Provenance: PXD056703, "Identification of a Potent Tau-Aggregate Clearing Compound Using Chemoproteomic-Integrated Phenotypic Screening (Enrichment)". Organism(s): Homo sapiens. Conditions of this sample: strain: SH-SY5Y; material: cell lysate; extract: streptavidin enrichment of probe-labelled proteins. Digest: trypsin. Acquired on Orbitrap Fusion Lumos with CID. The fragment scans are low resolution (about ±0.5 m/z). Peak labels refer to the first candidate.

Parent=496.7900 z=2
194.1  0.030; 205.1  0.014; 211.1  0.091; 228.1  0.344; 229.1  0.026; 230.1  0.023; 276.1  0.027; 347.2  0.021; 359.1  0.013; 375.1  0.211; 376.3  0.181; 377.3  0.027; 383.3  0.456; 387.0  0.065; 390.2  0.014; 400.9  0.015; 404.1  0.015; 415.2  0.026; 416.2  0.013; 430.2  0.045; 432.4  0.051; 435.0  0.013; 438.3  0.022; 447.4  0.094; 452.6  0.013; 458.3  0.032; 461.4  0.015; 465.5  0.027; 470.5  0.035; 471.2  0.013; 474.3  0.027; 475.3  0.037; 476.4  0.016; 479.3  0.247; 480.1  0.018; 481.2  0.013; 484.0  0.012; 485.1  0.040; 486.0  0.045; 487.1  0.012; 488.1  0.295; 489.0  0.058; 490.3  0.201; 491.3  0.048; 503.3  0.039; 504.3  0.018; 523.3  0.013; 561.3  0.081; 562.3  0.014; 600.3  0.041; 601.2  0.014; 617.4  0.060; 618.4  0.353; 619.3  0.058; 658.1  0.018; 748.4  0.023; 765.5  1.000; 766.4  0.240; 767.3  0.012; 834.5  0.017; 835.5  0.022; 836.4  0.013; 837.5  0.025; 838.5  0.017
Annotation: 211.1 b2-NH3, 228.1 b2, 347.2 a3, 375.1 b3, 376.3 y1, 377.3 y1+i, 383.3 y5(2+), 415.2 b4-NH3, 432.4 b4, 447.4 y6(2+), 475.3 a5, 488.1 p-H2O(2+), 490.3 y2, 491.3 y2+i, 503.3 b5, 561.3 y3, 562.3 y3+i, 600.3 b6-NH3, 601.2 b6-NH3+i, 617.4 b6, 618.4 y4, 619.3 y4+i, 748.4 y5-NH3, 765.5 y5, 766.4 y5+i
Top hit: VQFGANK[TMT6plex] (99%)
Modified residues: a TMT 6/10/11-plex tag on K7
Intensity explained: 78%
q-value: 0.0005
Residues whose order the peaks leave open: none